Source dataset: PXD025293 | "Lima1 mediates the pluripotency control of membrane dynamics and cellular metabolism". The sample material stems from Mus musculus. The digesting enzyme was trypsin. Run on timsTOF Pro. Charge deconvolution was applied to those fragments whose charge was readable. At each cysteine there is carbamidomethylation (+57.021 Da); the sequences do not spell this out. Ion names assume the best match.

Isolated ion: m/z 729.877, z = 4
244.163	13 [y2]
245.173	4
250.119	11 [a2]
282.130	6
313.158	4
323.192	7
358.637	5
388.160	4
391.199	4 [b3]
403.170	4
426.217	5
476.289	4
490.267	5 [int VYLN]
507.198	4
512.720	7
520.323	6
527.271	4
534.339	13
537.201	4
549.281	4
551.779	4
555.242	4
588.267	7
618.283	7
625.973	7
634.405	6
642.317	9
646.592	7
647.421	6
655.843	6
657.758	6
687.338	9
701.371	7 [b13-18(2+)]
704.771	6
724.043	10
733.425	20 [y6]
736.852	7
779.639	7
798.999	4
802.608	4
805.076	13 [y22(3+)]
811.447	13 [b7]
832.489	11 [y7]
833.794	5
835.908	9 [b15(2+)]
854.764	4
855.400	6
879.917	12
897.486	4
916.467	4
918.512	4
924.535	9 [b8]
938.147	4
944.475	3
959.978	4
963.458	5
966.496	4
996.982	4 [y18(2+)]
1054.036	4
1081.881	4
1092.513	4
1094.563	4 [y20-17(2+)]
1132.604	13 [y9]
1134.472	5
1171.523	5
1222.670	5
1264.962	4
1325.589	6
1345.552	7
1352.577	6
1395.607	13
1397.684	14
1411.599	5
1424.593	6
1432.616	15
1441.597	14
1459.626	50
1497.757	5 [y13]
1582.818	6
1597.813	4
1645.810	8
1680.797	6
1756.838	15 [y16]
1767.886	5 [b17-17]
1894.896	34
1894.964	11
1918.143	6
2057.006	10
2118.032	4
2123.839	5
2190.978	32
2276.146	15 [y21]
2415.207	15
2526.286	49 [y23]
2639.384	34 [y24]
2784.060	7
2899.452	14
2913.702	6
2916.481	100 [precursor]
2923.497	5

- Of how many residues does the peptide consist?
  The peptide has 26 residues.

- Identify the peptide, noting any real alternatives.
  {"NYILHAVLVHSGDNHGGHYVVYLNPK": "99%"}